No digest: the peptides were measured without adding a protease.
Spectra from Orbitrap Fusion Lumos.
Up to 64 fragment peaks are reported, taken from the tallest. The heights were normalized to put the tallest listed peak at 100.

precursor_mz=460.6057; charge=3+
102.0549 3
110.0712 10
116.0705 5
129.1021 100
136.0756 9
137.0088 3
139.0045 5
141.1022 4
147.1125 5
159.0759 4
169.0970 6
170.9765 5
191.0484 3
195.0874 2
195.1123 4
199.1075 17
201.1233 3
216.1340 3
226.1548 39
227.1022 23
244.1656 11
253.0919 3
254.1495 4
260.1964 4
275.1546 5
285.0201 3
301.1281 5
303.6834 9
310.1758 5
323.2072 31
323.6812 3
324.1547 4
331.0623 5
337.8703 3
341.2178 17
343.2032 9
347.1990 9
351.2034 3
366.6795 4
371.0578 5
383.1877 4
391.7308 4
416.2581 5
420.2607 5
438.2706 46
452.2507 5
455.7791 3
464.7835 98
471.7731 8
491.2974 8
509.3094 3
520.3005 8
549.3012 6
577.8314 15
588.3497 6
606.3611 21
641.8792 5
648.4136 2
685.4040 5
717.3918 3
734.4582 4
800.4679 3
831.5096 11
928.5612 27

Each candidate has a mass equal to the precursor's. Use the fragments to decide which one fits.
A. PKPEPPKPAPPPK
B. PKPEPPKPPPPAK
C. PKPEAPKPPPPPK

A

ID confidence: near certain
Matched peaks:
immonium E	102.0549
y1-H2O	129.1021
internal PA-CO	141.1022
y1	147.1125
internal PA	169.0970
internal PP	195.1123
internal PE-CO	199.1075
b2	226.1548
internal PE	227.1022
y2	244.1656
b5++	275.1546
y6++	303.6834
b3	323.2072
b6++	323.6812
internal PEP	324.1547
y3	341.2178
y8++	416.2581
y4-H2O	420.2607
y4	438.2706
b4	452.2507
y9++	464.7835
b9++	471.7731
internal PPKPA	491.2974
y5	509.3094
b10++	520.3005
b5	549.3012
y11++	577.8314
internal PPKPAP	588.3497
y6	606.3611
y12++	641.8792
y7	734.4582
y8	831.5096
y9	928.5612